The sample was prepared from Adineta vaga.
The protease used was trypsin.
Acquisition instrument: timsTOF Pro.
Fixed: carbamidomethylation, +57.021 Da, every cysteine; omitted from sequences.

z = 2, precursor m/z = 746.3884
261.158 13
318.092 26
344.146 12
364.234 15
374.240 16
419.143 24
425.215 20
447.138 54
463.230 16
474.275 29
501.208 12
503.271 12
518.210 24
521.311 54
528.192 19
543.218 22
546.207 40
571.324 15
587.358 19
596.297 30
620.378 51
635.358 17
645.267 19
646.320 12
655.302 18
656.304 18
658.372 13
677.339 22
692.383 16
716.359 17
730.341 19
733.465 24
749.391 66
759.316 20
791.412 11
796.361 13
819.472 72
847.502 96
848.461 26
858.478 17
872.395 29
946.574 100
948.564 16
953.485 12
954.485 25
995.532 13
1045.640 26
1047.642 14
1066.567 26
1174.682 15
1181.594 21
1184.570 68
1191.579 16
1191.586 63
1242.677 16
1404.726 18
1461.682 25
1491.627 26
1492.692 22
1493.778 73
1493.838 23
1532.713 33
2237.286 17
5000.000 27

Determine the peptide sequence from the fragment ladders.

The precursor, m/z 746.3884 with charge state 2+, has neutral mass 1490.762 Da.

Stepping through the y ions from the C-terminus, beginning from water plus a proton (19.018):
y2 261.158: +242.140 = a mass that would fit E + L/I, or K + N
y3 374.240: +113.082 = L/I
y4 521.311: +147.071 = F
y5 620.378: +99.067 = V
y6 733.465: +113.087 = L/I
y7 847.502: +114.037 = N
y8 946.574: +99.072 = V
y9 1045.640: +99.066 = V
y10 1174.682: +129.042 = E
y12 1404.726: +230.044 = a gap consistent with D + D
Subtract the last y ion from the whole peptide (MH+): 87.04 = S

Reading the b ions from the N-terminus, with a proton (1.007) as the start:
b 318.092: +317.085 = a gap that this step does not resolve
b 447.138: +129.046 = E
b 546.207: +99.069 = V
b 645.267: +99.060 = V
b 759.316: +114.049 = N
b 872.395: +113.079 = L/I

So far the sequence reads S[230.044 Da]EVVNLVFL[242.140 Da], with masses in place of the unread parts. I and L are not distinguished.

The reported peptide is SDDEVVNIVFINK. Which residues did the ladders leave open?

Gap 230.044 -> DD (230.054)
Gap 242.140 -> NK (242.138)
The peptide's calculated mass is 1490.762 Da.

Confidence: 0.99
Annotation: 261.158 y2, 318.092 b3, 344.146 internal DEV, 374.240 y3, 419.143 a4, 447.138 b4, 474.275 internal NIVF, 518.210 a5, 521.311 y4, 528.192 b5-H2O, 546.207 b5, 620.378 y5, 645.267 b6, 733.465 y6, 759.316 b7, 847.502 y7, 872.395 b8, 946.574 y8, 1045.640 y9, 1174.682 y10, 1404.726 y12